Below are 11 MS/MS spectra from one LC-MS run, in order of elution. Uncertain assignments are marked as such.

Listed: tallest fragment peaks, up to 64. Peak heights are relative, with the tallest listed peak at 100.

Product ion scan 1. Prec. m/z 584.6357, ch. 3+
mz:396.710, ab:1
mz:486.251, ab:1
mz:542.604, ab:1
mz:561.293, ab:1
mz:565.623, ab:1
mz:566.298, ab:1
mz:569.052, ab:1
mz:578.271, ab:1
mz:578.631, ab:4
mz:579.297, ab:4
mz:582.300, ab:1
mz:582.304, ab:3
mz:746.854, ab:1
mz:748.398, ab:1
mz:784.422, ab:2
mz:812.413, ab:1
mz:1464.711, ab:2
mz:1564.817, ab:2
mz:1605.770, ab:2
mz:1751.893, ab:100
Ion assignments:
m/z 396.71: y6++
m/z 582.30: b6+
m/z 746.85: b14++
m/z 1605.77: b15+ +L
m/z 578.63: precursor-H2O+++
m/z 1751.89: precursor+
Sequence: ADAARPPPPSH(+57.02)NSHLK
Posterior probability: 20%
Next best: ADAARPPPPSHNSH(+57.02)LK 20%
The fragments leave the site open.

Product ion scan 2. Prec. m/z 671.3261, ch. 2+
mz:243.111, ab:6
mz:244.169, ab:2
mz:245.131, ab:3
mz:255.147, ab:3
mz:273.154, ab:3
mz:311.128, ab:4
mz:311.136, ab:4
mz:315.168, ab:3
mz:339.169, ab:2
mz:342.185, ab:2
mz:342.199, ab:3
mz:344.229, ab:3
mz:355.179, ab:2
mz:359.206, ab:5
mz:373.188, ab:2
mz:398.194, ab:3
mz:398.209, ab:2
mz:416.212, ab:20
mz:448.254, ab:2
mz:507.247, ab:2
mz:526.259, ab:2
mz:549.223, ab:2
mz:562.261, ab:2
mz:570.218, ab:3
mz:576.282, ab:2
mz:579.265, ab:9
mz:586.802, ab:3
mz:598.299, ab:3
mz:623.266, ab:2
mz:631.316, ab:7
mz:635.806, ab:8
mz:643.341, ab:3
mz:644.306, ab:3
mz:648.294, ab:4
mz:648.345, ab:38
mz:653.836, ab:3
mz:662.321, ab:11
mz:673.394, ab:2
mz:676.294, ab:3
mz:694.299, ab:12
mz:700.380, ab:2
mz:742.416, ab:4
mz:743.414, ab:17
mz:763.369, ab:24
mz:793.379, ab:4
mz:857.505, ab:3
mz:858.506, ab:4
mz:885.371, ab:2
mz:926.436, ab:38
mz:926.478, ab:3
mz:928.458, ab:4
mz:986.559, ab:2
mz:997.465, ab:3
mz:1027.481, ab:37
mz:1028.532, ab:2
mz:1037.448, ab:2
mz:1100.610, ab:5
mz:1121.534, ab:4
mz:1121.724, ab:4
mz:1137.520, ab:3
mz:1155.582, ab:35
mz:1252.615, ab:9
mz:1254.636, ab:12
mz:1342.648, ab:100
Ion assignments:
m/z 359.21: y3+ +SPR
m/z 648.35: y5+ +W(+3.99)V
m/z 763.37: y6+ +D
m/z 926.44: y7+ +Y
m/z 1027.48: y8+ +T
m/z 1155.58: y9+ +K
m/z 635.81: y10++ +D
m/z 315.17: b3+ +ADK
m/z 416.21: b4+ +T
m/z 694.30: b6+ +YD
m/z 255.15: y2-NH3+
m/z 631.32: y5-NH3+
m/z 373.19: y6-H2O++
m/z 1252.62: y10-H2O+
m/z 398.21: b4-H2O+
m/z 562.26: b5-NH3+
m/z 676.29: b6-H2O+
m/z 662.32: precursor-H2O++
m/z 570.22: TYDW(+3.99) internal
Sequence: ADKTYDW(+3.99)VSPR
Posterior probability: 90%
Modifications: oxidation to kynurenine on W7
Bonds covered: 7 of 10
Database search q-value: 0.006

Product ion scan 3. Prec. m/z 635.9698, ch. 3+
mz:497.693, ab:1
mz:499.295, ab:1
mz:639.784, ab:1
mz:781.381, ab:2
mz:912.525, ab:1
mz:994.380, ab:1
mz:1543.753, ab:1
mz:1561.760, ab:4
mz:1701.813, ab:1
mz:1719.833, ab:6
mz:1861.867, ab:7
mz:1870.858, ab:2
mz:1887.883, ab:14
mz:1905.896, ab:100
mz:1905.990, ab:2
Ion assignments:
m/z 499.30: y4+
m/z 912.53: y8+
m/z 1561.76: y15+
m/z 781.38: y15++
m/z 1719.83: y17+ +SA
m/z 994.38: b11+
m/z 639.78: b14++ +GVK
m/z 1543.75: y15-H2O+
m/z 1701.81: y17-H2O+
m/z 1905.90: precursor+
Sequence: GESAPAVATGDGVKEPLNR, carrying a calcium ion in place of two protons (+37.947 Da) at an undetermined site
Posterior probability: 40%

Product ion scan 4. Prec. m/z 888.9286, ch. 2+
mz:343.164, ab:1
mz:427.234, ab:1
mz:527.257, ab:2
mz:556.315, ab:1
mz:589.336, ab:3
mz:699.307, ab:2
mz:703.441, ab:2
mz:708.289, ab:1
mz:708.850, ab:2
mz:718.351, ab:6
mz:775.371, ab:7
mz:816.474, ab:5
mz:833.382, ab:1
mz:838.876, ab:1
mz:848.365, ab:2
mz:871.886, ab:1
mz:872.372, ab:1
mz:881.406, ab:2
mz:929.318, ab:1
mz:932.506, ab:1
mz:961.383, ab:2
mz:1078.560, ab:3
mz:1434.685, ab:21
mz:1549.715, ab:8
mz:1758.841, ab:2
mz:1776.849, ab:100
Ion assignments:
m/z 589.34: y5+
m/z 816.47: y7+ +NL
m/z 1078.56: y9+ +FD
m/z 1434.69: y13+
m/z 1549.72: y14+ +D
m/z 775.37: y14++
m/z 343.16: b3+ +LND
m/z 699.31: b7+
m/z 961.38: b9+ +FD
m/z 708.85: y13-H2O++
m/z 1776.85: precursor+
Sequence: LNDPSGDFDNLGATK(+57.02)R
Posterior probability: 35%

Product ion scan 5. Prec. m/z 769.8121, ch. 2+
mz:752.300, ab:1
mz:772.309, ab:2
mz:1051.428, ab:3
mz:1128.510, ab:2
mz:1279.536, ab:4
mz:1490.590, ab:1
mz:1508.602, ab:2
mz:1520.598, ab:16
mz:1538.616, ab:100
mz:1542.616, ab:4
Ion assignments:
m/z 1279.54: y10+
m/z 1538.62: precursor+
Sequence: SGDLDSNFYVNNR + a calcium ion in place of two protons (+37.947 Da) (site open)
Posterior probability: 40%

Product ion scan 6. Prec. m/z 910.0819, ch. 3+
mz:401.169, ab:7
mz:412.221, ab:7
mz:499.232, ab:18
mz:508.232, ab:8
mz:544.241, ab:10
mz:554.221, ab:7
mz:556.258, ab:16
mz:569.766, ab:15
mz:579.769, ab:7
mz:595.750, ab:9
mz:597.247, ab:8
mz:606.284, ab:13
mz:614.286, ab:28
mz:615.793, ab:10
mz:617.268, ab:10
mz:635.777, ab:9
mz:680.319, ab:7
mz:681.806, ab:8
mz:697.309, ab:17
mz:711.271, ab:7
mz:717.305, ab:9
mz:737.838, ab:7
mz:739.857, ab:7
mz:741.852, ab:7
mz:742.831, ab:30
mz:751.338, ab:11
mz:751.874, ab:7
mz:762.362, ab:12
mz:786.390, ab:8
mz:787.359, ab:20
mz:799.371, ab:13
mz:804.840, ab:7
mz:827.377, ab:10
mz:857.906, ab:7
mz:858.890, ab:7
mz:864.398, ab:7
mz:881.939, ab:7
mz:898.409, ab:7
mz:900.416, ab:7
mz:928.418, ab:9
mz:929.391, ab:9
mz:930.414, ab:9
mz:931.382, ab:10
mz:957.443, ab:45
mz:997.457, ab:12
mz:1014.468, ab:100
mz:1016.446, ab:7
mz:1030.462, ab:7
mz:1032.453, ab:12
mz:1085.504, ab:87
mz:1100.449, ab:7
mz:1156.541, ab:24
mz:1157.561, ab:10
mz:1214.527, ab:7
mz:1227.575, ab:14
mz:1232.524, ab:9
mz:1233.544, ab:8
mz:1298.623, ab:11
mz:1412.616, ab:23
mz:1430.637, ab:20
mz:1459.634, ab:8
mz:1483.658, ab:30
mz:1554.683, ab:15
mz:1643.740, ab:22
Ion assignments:
m/z 799.37: y6+
m/z 900.42: y7+ +T
m/z 957.44: y8+ +G
m/z 1014.47: y9+ +G
m/z 1085.50: y10+ +A
m/z 1156.54: y11+ +A
m/z 1227.58: y12+ +A
m/z 1298.62: y13+ +A
m/z 614.29: b6+
m/z 931.38: b9+ +TTD
m/z 1030.46: b10+ +V
m/z 1232.52: b12+ +DS
m/z 1430.64: b14+ +PT
m/z 1643.74: b17+ +AAA
m/z 997.46: y9-NH3+
m/z 499.23: y9-NH3++
m/z 569.77: y11-H2O++
m/z 739.86: y15-H2O++
m/z 597.25: b6-NH3+
m/z 697.31: b7-H2O+
m/z 1214.53: b12-H2O+
m/z 1412.62: b14-H2O+
m/z 1483.66: b15-H2O+
m/z 1554.68: b16-H2O+
m/z 401.17: DSPT internal
m/z 412.22: PTAAA internal
Sequence: VDVN(+0.98)QGTTDVDSPTAAAAGGTM(+15.99)NYVTR
Posterior probability: 55%
Next best: VDVNQ(+0.98)GTTDVDSPTAAAAGGTM(+15.99)NYVTR 30%
The fragments leave the site open.

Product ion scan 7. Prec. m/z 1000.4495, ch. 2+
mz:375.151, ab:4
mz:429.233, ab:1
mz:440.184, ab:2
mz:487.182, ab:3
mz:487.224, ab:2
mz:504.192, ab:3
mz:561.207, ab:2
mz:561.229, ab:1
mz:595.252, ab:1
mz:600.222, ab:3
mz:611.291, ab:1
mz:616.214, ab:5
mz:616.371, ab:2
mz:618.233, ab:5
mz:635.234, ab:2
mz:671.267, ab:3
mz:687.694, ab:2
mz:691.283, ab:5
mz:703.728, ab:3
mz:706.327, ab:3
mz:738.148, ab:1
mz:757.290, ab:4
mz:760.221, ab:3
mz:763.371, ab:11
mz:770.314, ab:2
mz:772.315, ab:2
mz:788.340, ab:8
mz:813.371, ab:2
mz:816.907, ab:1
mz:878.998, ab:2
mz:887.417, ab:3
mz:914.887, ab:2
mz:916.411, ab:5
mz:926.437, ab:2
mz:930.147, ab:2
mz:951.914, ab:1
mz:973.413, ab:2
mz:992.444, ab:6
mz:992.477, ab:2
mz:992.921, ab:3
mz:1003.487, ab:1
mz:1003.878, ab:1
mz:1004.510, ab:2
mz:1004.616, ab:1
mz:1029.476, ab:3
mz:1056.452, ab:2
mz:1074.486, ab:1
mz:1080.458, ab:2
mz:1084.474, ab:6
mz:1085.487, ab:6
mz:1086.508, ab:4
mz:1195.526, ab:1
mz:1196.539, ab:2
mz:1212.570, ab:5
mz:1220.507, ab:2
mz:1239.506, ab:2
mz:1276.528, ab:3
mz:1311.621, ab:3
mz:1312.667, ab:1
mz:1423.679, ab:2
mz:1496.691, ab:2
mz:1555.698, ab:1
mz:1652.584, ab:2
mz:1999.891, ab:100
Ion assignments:
m/z 706.33: y6+
m/z 763.37: y7+ +G
m/z 926.44: y8+ +Y
m/z 1084.47: y10+ +GT
m/z 1212.57: y11+ +Q
m/z 1311.62: y12+ +V
m/z 1496.69: y15+ +GGA
m/z 813.37: y16++ +E
m/z 375.15: b4+
m/z 504.19: b5+ +E
m/z 561.21: b6+ +G
m/z 618.23: b7+ +G
m/z 788.34: b9+ +AV
m/z 916.41: b10+ +Q
m/z 973.41: b11+ +G
m/z 1074.49: b12+ +T
m/z 1195.53: y11-NH3+
m/z 600.22: b7-H2O+
m/z 671.27: b8-H2O+
m/z 1056.45: b12-H2O+
m/z 1220.51: b13-NH3+
m/z 1276.53: b14-H2O+
m/z 1999.89: precursor+
Sequence: TGDTEGGAVQGTYGLN(-17.03)YGEK
Posterior probability: 70%

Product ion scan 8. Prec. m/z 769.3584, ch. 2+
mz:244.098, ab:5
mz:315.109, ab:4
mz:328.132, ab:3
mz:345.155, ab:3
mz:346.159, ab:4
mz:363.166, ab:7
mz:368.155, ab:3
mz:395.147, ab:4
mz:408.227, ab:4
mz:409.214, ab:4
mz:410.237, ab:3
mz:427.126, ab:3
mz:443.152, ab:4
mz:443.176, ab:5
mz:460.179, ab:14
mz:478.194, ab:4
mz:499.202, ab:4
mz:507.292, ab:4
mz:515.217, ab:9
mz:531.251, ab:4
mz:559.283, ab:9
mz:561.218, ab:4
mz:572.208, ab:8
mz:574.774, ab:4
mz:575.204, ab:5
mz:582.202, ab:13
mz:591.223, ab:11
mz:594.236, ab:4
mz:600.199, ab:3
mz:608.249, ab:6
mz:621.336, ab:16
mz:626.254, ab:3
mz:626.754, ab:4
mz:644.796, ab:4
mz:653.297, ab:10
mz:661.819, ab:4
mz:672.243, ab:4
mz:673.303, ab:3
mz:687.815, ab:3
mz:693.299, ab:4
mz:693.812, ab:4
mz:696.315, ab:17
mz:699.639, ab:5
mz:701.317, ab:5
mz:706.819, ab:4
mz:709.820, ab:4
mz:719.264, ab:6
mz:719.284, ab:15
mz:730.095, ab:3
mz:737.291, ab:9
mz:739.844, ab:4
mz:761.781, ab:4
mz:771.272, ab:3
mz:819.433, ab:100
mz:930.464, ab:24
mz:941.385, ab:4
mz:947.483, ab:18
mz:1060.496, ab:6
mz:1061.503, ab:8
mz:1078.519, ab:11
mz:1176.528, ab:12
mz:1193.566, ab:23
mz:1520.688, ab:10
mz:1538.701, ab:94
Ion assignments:
m/z 408.23: y4+
m/z 507.29: y5+ +V
m/z 621.34: y6+ +N
m/z 819.43: y8+ +PT
m/z 947.48: y9+ +Q
m/z 1078.52: y10+ +M
m/z 1193.57: y11+ +D
m/z 345.16: b3+ +FS(-18.01)Q
m/z 460.18: b4+ +D
m/z 591.22: b5+ +M
m/z 719.28: b6+ +Q
m/z 930.46: y9-NH3+
m/z 1061.50: y10-NH3+
m/z 531.25: y10-NH3++
m/z 1176.53: y11-NH3+
m/z 328.13: b3-NH3+
m/z 443.15: b4-NH3+
m/z 559.28: PTNVF internal
Sequence: FS(-18.01)QDMQPTNVFGGK
Posterior probability: 75%
Next best: FSQD(-18.01)MQPTNVFGGK 10%
The fragments leave the site open.

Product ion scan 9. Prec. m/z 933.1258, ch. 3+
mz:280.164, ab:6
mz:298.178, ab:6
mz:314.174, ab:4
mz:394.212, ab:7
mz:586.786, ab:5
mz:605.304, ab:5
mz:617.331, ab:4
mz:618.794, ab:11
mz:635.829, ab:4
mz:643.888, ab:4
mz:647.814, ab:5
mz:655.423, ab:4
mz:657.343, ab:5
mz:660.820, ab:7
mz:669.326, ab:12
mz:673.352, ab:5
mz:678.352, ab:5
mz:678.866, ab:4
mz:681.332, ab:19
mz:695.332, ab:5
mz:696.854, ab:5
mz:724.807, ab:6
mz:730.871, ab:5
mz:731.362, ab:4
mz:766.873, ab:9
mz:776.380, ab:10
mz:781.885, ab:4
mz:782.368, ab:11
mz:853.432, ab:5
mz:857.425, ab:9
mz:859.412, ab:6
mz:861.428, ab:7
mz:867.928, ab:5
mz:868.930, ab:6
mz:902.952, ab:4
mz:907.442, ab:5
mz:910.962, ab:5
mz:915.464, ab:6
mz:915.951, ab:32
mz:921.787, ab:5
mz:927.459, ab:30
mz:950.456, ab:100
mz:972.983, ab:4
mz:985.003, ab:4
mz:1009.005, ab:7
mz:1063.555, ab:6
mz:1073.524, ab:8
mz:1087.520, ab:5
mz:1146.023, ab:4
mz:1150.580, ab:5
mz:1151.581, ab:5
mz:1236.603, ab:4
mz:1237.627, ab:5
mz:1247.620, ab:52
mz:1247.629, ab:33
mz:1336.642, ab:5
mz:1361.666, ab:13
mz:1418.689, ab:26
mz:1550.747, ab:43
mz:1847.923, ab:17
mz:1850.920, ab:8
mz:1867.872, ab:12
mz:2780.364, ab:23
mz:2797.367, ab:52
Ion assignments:
m/z 695.33: y6+
m/z 782.37: y7+ +S
m/z 950.46: y9+ +PA
m/z 1063.56: y10+ +I
m/z 1150.58: y11+ +S
m/z 1247.63: y12+ +P
m/z 1361.67: y13+ +N
m/z 681.33: y13++
m/z 730.87: y14++ +V
m/z 314.17: b3+ +AEL
m/z 1073.52: b9+
m/z 1236.60: b10+ +Y
m/z 618.79: b10++
m/z 669.33: b11++ +T
m/z 1550.75: b13+ +VN
m/z 867.93: b15++ +PS
m/z 1847.92: b16+ +I
m/z 972.98: b17++ +P
m/z 660.82: b11-NH3++
m/z 1418.69: b12-H2O+
m/z 766.87: b13-H2O++
m/z 859.41: b15-NH3++
m/z 915.46: b16-H2O++
m/z 915.95: b16-NH3++
m/z 927.46: precursor-NH3+++
m/z 2797.37: precursor+
m/z 280.16: PSI-H2O internal
m/z 298.18: PSI internal
m/z 1151.58: y11+ M+1
Sequence: AELK(+57.02)GEM(+15.99)LQYTVNPSIPASTFNADK
Posterior probability: 70%

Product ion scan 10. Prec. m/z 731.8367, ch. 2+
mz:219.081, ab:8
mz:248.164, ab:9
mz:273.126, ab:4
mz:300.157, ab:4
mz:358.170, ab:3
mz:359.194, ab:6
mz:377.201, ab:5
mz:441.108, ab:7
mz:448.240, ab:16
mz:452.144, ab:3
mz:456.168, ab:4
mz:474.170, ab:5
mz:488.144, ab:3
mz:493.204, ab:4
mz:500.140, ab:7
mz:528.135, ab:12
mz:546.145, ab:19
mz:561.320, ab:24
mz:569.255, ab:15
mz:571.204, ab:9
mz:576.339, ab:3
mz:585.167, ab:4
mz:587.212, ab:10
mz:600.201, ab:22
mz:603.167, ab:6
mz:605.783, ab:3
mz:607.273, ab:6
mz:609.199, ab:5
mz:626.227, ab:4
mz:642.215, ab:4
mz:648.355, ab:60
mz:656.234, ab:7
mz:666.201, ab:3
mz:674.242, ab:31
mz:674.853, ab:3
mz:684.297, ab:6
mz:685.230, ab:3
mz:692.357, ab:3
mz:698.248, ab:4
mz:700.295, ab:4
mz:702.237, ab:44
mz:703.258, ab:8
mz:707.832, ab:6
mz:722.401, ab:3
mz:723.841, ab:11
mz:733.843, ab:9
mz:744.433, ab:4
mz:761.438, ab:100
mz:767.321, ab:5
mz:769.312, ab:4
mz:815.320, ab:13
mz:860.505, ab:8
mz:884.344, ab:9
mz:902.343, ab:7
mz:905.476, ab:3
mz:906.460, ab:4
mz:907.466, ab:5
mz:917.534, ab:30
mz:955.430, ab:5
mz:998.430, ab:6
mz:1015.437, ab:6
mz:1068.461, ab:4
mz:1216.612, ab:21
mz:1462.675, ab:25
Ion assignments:
m/z 248.16: y2+ +TK
m/z 377.20: y3+ +E
m/z 448.24: y4+ +A
m/z 561.32: y5+ +L
m/z 648.36: y6+ +S
m/z 761.44: y7+ +I
m/z 860.51: y8+ +V
m/z 917.53: y9+ +G
m/z 1216.61: y12+ +N(-17.03)SD
m/z 546.15: b5+
m/z 603.17: b6+ +G
m/z 702.24: b7+ +V
m/z 815.32: b8+ +I
m/z 902.34: b9+ +S
m/z 1015.44: b10+ +L
m/z 359.19: y3-H2O+
m/z 528.14: b5-H2O+
m/z 585.17: b6-H2O+
m/z 884.34: b9-H2O+
m/z 1068.46: b11-H2O+
m/z 219.08: a2+
m/z 674.24: a7+
m/z 1462.68: precursor+
Sequence: DMN(-17.03)SDGVISLAETK
Posterior probability: 70%

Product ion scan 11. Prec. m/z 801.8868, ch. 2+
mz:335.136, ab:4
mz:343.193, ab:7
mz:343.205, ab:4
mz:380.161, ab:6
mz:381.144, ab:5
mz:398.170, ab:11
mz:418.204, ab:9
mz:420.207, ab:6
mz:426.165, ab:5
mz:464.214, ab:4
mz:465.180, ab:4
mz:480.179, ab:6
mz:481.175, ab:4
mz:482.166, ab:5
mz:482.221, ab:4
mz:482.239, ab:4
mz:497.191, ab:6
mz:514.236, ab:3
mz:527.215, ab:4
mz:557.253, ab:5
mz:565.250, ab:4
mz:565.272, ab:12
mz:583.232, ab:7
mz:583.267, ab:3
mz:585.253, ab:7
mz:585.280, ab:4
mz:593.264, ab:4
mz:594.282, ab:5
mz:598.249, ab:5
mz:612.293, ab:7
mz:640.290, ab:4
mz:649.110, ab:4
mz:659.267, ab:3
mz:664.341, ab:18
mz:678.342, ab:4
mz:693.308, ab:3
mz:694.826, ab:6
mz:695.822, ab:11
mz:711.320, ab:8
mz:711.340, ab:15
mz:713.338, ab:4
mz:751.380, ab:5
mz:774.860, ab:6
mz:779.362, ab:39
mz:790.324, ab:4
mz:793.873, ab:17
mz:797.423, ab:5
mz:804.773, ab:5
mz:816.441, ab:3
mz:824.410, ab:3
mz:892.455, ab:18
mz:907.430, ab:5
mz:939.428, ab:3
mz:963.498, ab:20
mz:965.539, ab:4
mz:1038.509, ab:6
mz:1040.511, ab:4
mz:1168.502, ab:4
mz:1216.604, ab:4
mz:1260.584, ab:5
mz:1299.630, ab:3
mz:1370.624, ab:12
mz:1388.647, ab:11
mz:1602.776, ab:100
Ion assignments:
m/z 418.20: y4+
m/z 565.27: y5+ +F
m/z 664.34: y6+ +V
m/z 779.36: y7+ +D
m/z 892.46: y8+ +I
m/z 963.50: y9+ +A
m/z 482.24: y9++
m/z 1260.58: y12+ +N(-17.03)AE
m/z 1388.65: y13+ +Q
m/z 694.83: y13++
m/z 751.38: y14++ +L
m/z 343.19: b3+ +TLQ
m/z 640.29: b6+ +N(-17.03)AE
m/z 711.34: b7+ +A
m/z 824.41: b8+ +I
m/z 939.43: b9+ +D
m/z 1038.51: b10+ +V
m/z 1370.62: y13-H2O+
m/z 693.31: b7-H2O+
m/z 612.29: a6+
m/z 1602.78: precursor+
m/z 426.17: QN(-17.03)AE internal
Sequence: TLQN(-17.03)AEAIDVFGEGR
Posterior probability: 70%

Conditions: The sample analysed here came from Caulobacter vibrioides NA1000. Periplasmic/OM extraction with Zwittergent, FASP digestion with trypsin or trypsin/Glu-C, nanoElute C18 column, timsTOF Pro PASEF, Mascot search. Recorded for this sample: strain: NA1000; medium: PYE. Digestion protease: trypsin. Acquired on timsTOF Pro.